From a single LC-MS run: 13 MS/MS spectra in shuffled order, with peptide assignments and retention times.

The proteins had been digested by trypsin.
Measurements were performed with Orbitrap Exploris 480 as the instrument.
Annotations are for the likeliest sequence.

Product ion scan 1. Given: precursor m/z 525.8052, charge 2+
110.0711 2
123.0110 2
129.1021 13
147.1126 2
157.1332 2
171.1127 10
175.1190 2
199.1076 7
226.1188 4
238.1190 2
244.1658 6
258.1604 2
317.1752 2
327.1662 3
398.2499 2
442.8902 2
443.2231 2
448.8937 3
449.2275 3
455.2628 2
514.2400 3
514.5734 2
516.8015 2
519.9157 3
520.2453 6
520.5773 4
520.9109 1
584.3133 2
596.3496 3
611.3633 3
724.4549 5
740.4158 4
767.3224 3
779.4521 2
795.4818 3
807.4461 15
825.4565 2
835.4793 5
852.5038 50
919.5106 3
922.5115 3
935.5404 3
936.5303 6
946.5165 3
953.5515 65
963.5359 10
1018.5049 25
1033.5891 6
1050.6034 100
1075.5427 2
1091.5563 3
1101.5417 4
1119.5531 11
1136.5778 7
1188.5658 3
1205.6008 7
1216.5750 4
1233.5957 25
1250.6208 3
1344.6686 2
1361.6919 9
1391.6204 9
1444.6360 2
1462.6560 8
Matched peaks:
147.11 → y1 +K
244.17 → y2 +P
455.26 → y4 +PN
611.36 → y5 +R
795.48 → y7 +AI
398.25 → y7++
852.50 → y8 +G
953.55 → y9 +T
199.11 → b2 +PT
327.17 → b4 +GA
596.35 → b6 +IR
807.45 → b8 +PN
129.10 → y1-H2O
835.48 → y8-NH3
935.54 → y9-H2O
936.53 → y9-NH3
238.12 → b3-H2O
171.11 → a2
779.45 → a8
516.80 → prec-H2O++
1050.60 → prec
ID: PTGAIRPNPK 0.99
tR = 36.5 min

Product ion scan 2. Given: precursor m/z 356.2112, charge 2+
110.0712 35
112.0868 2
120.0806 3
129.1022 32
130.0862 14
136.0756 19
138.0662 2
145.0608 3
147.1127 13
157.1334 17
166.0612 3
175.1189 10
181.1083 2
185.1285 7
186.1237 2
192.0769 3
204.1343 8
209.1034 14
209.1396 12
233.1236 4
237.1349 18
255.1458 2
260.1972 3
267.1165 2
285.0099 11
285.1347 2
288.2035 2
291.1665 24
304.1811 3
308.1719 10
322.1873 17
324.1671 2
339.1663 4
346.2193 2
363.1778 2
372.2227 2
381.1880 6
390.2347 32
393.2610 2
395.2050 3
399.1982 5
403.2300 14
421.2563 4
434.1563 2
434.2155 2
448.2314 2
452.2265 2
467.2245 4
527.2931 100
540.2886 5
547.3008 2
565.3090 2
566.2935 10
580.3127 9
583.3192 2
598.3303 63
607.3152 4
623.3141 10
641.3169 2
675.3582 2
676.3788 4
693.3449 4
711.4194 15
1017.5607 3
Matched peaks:
147.11 → y1 +K
204.13 → y2 +G
291.17 → y3 +S
390.23 → y4 +V
527.29 → y5 +H
598.33 → y6 +A
185.13 → b2 +LA
322.19 → b3 +H
421.26 → b4 +V
565.31 → b6 +SG
129.10 → y1-H2O
130.09 → y1-NH3
186.12 → y2-H2O
372.22 → y4-H2O
255.15 → y5-H2O++
547.30 → b6-H2O
157.13 → a2
393.26 → a4
711.42 → prec
145.06 → internal SG
181.11 → internal AH-CO
209.10 → internal AH
209.14 → internal HV-CO
237.13 → internal HV
308.17 → internal AHV
324.17 → internal HVS
381.19 → internal HVSG
395.21 → internal AHVS
110.07 → immonium H
ID: LAHVSGK 0.99
tR = 31.1 min

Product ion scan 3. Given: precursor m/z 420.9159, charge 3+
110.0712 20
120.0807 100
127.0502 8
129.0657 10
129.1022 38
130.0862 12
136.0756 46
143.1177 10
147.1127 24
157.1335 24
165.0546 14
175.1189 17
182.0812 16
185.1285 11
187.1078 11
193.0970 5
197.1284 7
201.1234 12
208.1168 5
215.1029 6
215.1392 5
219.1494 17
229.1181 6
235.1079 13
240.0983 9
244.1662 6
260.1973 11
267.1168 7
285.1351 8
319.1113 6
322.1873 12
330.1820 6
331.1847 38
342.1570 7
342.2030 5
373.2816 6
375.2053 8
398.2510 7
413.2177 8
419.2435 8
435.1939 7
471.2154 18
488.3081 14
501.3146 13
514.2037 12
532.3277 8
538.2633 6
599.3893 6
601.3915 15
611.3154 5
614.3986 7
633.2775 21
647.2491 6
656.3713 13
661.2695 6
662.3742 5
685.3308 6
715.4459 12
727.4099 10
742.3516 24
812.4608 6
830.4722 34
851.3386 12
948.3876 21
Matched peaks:
147.11 → y1 +K
244.17 → y2 +P
501.31 → y4 +TR
614.40 → y5 +L
715.45 → y6 +T
830.47 → y7 +D
129.10 → y1-H2O
130.09 → y1-NH3
812.46 → y7-H2O
219.15 → a2
120.08 → immonium F
ID: FVAIDTLTRPK 0.99
tR = 55.1 min

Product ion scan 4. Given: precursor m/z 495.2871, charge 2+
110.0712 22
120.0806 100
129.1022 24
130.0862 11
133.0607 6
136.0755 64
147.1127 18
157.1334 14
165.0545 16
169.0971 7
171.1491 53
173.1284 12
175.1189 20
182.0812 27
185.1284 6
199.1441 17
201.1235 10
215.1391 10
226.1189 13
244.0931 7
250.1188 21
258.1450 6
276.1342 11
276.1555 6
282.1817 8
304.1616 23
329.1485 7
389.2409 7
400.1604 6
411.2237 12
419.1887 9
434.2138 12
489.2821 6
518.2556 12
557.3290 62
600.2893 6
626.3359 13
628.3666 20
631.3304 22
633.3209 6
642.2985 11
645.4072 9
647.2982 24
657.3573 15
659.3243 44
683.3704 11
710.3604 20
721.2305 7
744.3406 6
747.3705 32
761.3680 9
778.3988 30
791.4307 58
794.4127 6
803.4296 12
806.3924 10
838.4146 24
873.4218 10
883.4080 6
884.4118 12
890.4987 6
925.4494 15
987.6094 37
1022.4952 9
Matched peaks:
147.11 → y1 +K
276.16 → y2 +E
389.24 → y3 +L
557.33 → y5 +PA
628.37 → y6 +A
791.43 → y7 +Y
890.50 → y8 +V
199.14 → b2 +VV
129.10 → y1-H2O
130.09 → y1-NH3
258.15 → y2-H2O
171.15 → a2
282.18 → internal PAL
411.22 → internal PALE
136.08 → immonium Y
ID: VVYAPALEK 0.99
tR = 51.3 min

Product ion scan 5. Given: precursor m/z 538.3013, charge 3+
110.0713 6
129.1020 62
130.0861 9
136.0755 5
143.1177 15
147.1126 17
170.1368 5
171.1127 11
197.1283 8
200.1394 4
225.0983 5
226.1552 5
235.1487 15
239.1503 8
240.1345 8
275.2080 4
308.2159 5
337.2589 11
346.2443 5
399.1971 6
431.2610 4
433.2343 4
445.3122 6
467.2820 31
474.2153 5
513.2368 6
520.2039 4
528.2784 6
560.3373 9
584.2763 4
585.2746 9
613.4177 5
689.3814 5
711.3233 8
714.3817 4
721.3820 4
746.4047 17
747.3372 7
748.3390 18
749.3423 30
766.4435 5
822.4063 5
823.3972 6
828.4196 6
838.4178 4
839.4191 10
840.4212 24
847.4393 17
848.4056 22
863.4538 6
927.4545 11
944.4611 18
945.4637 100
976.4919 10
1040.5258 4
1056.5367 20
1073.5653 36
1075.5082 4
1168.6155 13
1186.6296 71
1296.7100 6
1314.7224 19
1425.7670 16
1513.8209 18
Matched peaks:
147.11 → y1 +K
275.21 → y2 +K
346.24 → y3 +A
445.31 → y4 +V
560.34 → y5 +D
689.38 → y6 +E
746.40 → y7 +G
976.49 → y9 +ET
1186.63 → y11 +PI
1314.72 → y12 +K
1513.82 → y14 +AQ
171.11 → b2 +VA
766.44 → b7
129.10 → y1-H2O
130.09 → y1-NH3
1168.62 → y11-H2O
1296.71 → y12-H2O
1425.77 → y13-NH3
143.12 → a2
ID: VAQKPIETGEDVAKK 0.99
tR = 36.8 min

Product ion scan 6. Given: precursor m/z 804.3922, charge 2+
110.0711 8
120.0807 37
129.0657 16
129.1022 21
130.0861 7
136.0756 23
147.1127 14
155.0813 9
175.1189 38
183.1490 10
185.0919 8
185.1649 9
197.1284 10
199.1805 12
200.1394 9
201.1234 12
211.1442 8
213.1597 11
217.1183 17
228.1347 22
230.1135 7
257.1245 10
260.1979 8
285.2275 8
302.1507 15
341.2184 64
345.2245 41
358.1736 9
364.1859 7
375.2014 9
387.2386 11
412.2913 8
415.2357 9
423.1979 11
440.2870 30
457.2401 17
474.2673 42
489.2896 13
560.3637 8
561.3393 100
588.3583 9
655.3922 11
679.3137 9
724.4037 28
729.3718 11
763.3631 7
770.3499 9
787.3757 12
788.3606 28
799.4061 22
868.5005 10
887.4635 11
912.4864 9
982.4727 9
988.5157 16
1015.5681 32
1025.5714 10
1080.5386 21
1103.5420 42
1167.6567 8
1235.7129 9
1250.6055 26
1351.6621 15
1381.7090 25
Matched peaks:
147.11 → y1 +K
260.20 → y2 +I
561.34 → y5 +PGF
724.40 → y6 +Y
887.46 → y7 +Y
988.52 → y8 +T
1103.54 → y9 +D
1250.61 → y10 +F
1351.66 → y11 +T
129.07 → b2 +GA
257.12 → b3 +Q
358.17 → b4 +T
129.10 → y1-H2O
130.09 → y1-NH3
302.15 → internal PGF
415.24 → internal PGFI
120.08 → immonium F
136.08 → immonium Y
ID: GAQTFDTYYPGFIK 0.99
tR = 64.0 min

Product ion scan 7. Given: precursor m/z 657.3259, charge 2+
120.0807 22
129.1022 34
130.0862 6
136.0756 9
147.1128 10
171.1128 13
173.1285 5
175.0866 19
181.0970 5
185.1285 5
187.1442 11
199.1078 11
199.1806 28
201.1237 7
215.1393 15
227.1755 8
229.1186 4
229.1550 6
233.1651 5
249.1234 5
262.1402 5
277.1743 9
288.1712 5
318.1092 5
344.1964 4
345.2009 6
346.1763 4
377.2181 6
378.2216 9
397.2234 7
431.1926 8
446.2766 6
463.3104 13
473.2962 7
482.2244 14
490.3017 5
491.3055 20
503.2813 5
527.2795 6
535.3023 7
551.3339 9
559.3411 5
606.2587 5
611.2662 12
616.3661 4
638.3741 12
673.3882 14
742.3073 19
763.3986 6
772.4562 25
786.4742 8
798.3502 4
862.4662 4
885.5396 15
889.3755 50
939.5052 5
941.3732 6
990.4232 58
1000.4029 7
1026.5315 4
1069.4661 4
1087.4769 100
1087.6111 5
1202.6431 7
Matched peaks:
147.11 → y1 +K
262.14 → y2 +D
482.22 → y4 +GY
611.27 → y5 +E
742.31 → y6 +M
889.38 → y7 +F
990.42 → y8 +T
1087.48 → y9 +P
227.18 → b2 +IL
129.10 → y1-H2O
130.09 → y1-NH3
1069.47 → y9-H2O
199.18 → a2
171.11 → internal PT-CO
181.10 → internal PT-H2O
199.11 → internal PT
249.12 → internal TF
318.11 → internal MEG
346.18 → internal PTF
606.26 → internal PTFME
120.08 → immonium F
136.08 → immonium Y
ID: ILPTFMEGYDK 0.99
tR = 62.8 min

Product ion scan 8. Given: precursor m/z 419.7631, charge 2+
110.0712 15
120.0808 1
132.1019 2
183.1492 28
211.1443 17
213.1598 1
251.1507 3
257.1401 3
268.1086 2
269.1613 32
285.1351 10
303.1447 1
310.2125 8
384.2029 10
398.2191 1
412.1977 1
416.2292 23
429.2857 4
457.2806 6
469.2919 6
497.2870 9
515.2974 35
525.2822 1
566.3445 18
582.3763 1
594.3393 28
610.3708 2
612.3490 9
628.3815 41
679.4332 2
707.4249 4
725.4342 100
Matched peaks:
132.10 → y1 +L
269.16 → y2 +H
416.23 → y3 +F
515.30 → y4 +V
628.38 → y5 +L
725.43 → y6 +P
211.14 → b2 +LP
707.42 → b6
251.15 → y2-H2O
398.22 → y3-H2O
497.29 → y4-H2O
183.15 → a2
679.43 → a6
213.16 → internal LV
257.14 → internal FH-CO
285.14 → internal FH
310.21 → internal PLV
384.20 → internal VFH
457.28 → internal PLVF
594.34 → internal PLVFH
110.07 → immonium H
120.08 → immonium F
ID: LPLVFHL 0.99
tR = 71.8 min

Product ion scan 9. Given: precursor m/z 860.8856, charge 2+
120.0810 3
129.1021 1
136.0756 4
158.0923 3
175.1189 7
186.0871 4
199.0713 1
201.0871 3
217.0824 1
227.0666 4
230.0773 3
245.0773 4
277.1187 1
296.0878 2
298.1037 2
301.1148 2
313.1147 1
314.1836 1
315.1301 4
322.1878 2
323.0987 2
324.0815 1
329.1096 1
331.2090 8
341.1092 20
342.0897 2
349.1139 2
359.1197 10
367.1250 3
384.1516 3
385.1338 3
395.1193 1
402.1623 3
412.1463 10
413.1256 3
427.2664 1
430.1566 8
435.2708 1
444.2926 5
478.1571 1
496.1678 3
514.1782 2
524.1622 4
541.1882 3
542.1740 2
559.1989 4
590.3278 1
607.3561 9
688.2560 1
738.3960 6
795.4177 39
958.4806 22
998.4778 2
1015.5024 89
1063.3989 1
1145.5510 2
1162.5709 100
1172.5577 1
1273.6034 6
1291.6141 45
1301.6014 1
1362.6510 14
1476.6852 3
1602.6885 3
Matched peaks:
175.12 → y1 +R
331.21 → y3 +GV
444.29 → y4 +L
607.36 → y5 +Y
738.40 → y6 +M
795.42 → y7 +G
958.48 → y8 +Y
1015.50 → y9 +G
1162.57 → y10 +F
1291.61 → y11 +E
1362.65 → y12 +A
1476.69 → y13 +N
245.08 → b2 +ED
359.12 → b3 +N
430.16 → b4 +A
559.20 → b5 +E
158.09 → y1-NH3
314.18 → y3-NH3
427.27 → y4-NH3
590.33 → y5-NH3
998.48 → y9-NH3
1145.55 → y10-NH3
1273.60 → y11-H2O
227.07 → b2-H2O
341.11 → b3-H2O
342.09 → b3-NH3
412.15 → b4-H2O
413.13 → b4-NH3
541.19 → b5-H2O
542.17 → b5-NH3
688.26 → b6-H2O
217.08 → a2
402.16 → a4
186.09 → internal NA
201.09 → internal AE
230.08 → internal DN
277.12 → internal EF
301.11 → internal DNA
315.13 → internal NAE
120.08 → immonium F
136.08 → immonium Y
ID: EDNAEFGYGMYLGVR 0.99
tR = 65.5 min

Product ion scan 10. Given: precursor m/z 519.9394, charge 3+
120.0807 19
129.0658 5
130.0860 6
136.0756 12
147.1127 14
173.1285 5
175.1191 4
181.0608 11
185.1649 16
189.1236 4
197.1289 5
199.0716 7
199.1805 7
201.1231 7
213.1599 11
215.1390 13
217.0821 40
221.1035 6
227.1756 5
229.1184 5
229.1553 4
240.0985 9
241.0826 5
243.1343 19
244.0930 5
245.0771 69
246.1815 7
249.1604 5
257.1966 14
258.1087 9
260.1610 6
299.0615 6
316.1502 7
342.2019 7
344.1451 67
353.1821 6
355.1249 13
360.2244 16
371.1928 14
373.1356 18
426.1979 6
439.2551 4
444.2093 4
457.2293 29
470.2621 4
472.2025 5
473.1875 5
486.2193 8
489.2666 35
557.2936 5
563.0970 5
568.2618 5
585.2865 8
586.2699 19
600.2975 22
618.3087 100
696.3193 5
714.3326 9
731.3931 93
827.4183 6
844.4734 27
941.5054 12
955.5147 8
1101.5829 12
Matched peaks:
147.11 → y1 +K
246.18 → y2 +V
360.22 → y3 +N
489.27 → y4 +E
618.31 → y5 +E
731.39 → y6 +L
844.47 → y7 +L
1101.58 → y9 +EQ
245.08 → b2 +DE
344.15 → b3 +V
457.23 → b4 +I
586.27 → b5 +E
714.33 → b6 +Q
827.42 → b7 +L
130.09 → y1-NH3
229.16 → y2-NH3
600.30 → y5-H2O
955.51 → y8-NH3
568.26 → b5-H2O
696.32 → b6-H2O
217.08 → a2
316.15 → a3
185.16 → internal VI-CO
199.18 → internal LL-CO
201.12 → internal EV-CO
213.16 → internal VI
215.14 → internal IE-CO
227.18 → internal LL
229.12 → internal EV
240.10 → internal EQ-H2O
243.13 → internal IE
244.09 → internal EN
258.11 → internal EQ
342.20 → internal EVI
353.18 → internal IEQ-H2O
355.12 → internal EEN-H2O
371.19 → internal IEQ
373.14 → internal EEN
470.26 → internal VIEQ
472.20 → internal EENV
486.22 → internal LEEN
ID: DEVIEQLLEENVK 0.99
tR = 70.8 min

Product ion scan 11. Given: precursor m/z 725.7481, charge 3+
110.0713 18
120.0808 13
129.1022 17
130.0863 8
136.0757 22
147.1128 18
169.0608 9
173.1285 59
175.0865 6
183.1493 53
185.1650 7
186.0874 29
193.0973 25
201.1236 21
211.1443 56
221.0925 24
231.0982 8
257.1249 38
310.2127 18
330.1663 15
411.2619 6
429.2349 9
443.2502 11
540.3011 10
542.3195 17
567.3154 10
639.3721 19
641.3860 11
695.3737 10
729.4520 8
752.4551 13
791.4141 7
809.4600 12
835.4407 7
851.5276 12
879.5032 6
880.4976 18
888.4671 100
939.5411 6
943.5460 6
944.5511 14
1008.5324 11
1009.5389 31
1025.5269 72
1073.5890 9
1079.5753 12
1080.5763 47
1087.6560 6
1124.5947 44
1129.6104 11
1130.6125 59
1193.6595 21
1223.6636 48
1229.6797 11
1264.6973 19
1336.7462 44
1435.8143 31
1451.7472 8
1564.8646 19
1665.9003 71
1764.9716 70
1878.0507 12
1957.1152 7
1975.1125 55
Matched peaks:
147.11 → y1 +K
791.41 → y7
888.47 → y8 +P
1025.53 → y9 +H
1124.59 → y10 +V
1223.66 → y11 +V
1336.75 → y12 +I
1435.81 → y13 +V
1564.86 → y14 +E
1665.90 → y15 +T
1764.97 → y16 +V
1878.05 → y17 +L
939.54 → y17++
1975.11 → y18 +P
201.12 → b2 +TV
411.26 → b4 +PL
129.10 → y1-H2O
130.09 → y1-NH3
1957.12 → y18-H2O
173.13 → a2
183.15 → internal PL-CO
211.14 → internal PL
231.10 → internal TE
310.21 → internal VPL
330.17 → internal VTE
429.23 → internal VTEV
443.25 → internal LVTE
540.30 → internal PLVTE
639.37 → internal PLVTEV
110.07 → immonium H
ID: TVPLVTEVIVVHPTTAELEK 0.99
tR = 66.8 min

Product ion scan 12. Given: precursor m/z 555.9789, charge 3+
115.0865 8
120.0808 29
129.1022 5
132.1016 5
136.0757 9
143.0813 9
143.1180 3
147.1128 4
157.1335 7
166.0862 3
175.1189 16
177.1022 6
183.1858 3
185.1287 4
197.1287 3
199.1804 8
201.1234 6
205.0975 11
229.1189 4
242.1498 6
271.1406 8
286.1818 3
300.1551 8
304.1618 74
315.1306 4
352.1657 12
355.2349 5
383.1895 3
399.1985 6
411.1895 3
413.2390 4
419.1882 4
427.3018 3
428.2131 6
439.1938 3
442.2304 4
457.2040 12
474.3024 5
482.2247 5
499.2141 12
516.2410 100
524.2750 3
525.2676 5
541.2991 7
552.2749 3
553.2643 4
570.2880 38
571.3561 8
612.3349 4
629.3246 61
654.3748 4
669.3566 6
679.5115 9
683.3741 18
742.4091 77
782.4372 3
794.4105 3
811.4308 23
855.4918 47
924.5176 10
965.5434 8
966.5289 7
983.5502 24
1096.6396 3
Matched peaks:
175.12 → y1 +R
304.16 → y2 +E
419.19 → y3 +D
516.24 → y4 +P
629.32 → y5 +L
742.41 → y6 +L
855.49 → y7 +I
983.55 → y8 +Q
1096.64 → y9 +I
143.08 → b2 +AA
271.14 → b3 +Q
457.20 → b5 +AD
570.29 → b6 +L
683.37 → b7 +I
811.43 → b8 +Q
924.52 → b9 +I
499.21 → y4-NH3
965.54 → y8-H2O
966.53 → y8-NH3
439.19 → b5-H2O
552.27 → b6-H2O
553.26 → b6-NH3
794.41 → b8-NH3
115.09 → a2
201.12 → internal DL-CO
229.12 → internal DL
242.15 → internal IQ
300.16 → internal ADL
315.13 → internal QAD
355.23 → internal LIQ
413.24 → internal ADLI
428.21 → internal QADL
ID: AAQADLIQILLPDER 0.99
tR = 73.4 min

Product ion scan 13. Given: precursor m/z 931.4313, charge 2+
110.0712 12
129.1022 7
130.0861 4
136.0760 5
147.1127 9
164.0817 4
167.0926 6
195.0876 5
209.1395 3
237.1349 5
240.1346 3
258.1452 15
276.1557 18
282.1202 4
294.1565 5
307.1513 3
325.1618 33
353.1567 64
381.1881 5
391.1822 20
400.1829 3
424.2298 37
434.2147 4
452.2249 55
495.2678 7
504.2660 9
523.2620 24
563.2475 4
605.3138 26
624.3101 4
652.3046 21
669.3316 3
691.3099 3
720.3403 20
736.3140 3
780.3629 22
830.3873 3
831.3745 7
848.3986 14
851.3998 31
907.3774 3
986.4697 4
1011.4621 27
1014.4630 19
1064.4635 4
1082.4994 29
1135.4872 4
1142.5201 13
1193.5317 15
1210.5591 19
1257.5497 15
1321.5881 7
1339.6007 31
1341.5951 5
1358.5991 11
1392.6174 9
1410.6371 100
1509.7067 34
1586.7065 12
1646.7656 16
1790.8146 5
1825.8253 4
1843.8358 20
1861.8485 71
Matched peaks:
147.11 → y1 +K
276.16 → y2 +E
391.18 → y3 +D
504.27 → y4 +L
605.31 → y5 +T
720.34 → y6 +D
848.40 → y7 +Q
1011.46 → y8 +Y
1082.50 → y9 +A
1210.56 → y10 +Q
1339.60 → y11 +E
1410.64 → y12 +A
1509.71 → y13 +V
1646.77 → y14 +H
1790.81 → y16 +SG
353.16 → b4
452.22 → b5 +V
523.26 → b6 +A
652.30 → b7 +E
780.36 → b8 +Q
851.40 → b9 +A
1014.46 → b10 +Y
1142.52 → b11 +Q
1257.55 → b12 +D
1358.60 → b13 +T
1586.71 → b15 +LD
129.10 → y1-H2O
130.09 → y1-NH3
258.15 → y2-H2O
830.39 → y7-H2O
831.37 → y7-NH3
1193.53 → y10-NH3
1321.59 → y11-H2O
1392.62 → y12-H2O
434.21 → b5-H2O
563.25 → b11-NH3++
325.16 → a4
424.23 → a5
495.27 → a6
624.31 → a7
986.47 → a10
1861.85 → prec
167.09 → internal GH-CO
195.09 → internal GH
209.14 → internal HV-CO
237.13 → internal HV
282.12 → internal SGH
294.16 → internal GHV
381.19 → internal SGHV
400.18 → internal AEQA
110.07 → immonium H
136.08 → immonium Y
ID: ASGHVAEQAYQDTLDEK 0.99
tR = 45.9 min